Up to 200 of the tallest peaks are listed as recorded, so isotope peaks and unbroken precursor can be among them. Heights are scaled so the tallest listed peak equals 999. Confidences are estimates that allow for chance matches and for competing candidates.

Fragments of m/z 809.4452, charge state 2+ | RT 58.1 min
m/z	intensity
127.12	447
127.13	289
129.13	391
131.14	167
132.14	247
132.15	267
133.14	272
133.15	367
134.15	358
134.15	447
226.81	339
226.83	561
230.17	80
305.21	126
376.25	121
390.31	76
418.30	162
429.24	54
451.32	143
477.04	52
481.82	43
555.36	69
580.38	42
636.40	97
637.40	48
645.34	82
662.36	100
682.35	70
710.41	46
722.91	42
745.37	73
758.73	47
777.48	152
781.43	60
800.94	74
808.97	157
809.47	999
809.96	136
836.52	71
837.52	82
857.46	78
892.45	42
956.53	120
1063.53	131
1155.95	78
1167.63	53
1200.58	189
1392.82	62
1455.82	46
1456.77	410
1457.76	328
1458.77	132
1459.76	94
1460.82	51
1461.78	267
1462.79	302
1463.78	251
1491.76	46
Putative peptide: [TMTpro]-LHGNMVPLNYR (fairly high, 90%)
Mods: a TMTpro tag on the N-terminus | Bonds covered: 4 of 10 | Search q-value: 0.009 | Source protein: Twitching motility protein (pilT, Q6MGS0) | Species: Bdellovibrio bacteriovorus | Order not fixed by the main ion series: G3-M5, P7-R11
Annotation:
* 662.36 = y5
* 1063.53 = y9
* 1200.58 = y10
* 418.30 = b1
* 555.36 = b2
* 857.46 = b5
* 429.24 = b5++
* 956.53 = b6
* 645.34 = y5-NH3
* 390.31 = a1
* 800.94 = prec-NH3++
* 305.21 = whole tag
* 127.12 = reporter ion
* 127.13 = reporter ion
* 129.13 = reporter ion
* 131.14 = reporter ion
* 132.14 = reporter ion
* 132.15 = reporter ion
* 133.14 = reporter ion
* 133.15 = reporter ion
* 134.15 = reporter ion
* 134.15 = reporter ion

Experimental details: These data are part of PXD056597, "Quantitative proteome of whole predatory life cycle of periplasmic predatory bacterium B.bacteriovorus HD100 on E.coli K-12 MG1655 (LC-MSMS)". Sample species: Bdellovibrio bacteriovorus HD100. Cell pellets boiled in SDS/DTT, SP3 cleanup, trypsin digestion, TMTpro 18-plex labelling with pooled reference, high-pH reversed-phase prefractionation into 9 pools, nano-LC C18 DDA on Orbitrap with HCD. Recorded for this sample: strain: HD100 and K-12 MG1655; material: cell pellet; genotype: wild type; medium: Ca/HEPES buffer. Proteins were cut into peptides with trypsin. Mass spectrometer: Orbitrap Fusion Lumos.